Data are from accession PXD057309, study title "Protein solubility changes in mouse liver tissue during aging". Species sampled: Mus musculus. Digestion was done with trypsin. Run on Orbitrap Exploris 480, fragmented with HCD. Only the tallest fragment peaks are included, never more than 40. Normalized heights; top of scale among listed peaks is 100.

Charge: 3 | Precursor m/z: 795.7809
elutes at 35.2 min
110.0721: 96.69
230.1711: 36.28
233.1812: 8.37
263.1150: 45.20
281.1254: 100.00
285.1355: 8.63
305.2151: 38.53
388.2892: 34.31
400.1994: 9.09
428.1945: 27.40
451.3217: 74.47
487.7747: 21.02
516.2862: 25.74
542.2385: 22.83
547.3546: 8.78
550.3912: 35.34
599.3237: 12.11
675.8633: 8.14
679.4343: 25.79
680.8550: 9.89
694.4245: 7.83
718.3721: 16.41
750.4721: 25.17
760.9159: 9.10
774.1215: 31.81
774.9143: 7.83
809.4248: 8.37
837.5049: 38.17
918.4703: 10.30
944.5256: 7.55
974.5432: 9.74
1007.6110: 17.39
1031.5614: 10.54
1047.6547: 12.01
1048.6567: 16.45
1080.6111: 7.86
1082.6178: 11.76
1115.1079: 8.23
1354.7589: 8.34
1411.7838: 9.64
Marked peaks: {"110.0721": "immonium H", "263.1150": "b2-18", "281.1254": "b2", "285.1355": "internal-HF", "305.2151": "tag ion", "400.1994": "a3", "428.1945": "b3", "451.3217": "y1", "487.7747": "b5^2", "516.2862": "b6^2", "542.2385": "b4", "547.3546": "internal-NK[TMTpro]", "550.3912": "y2", "599.3237": "b8-18^2", "679.4343": "y3", "680.8550": "b9-18^2", "694.4245": "internal-FNK[TMTpro]", "718.3721": "b10^2", "750.4721": "y4", "774.9143": "b11^2", "809.4248": "b12-18^2", "837.5049": "y5", "918.4703": "b14^2", "974.5432": "b5", "1007.6110": "y7", "1031.5614": "b6", "1354.7589": "y10", "1411.7838": "y11"}
Possible peptides: {"[Acetyl]-THFNK[TMTpro]GPSYGLSAEVK[TMTpro]": 0.99}
Mods: acetylation on the N-terminus, a TMTpro tag on K5 and a TMTpro tag on K16; Formula: C96[13C]14H171N23[15N]4O31; Mass error: +9.4 ppm; Source protein: Calponin-3 (Cnn3, Q9DAW9); Organism: Mus musculus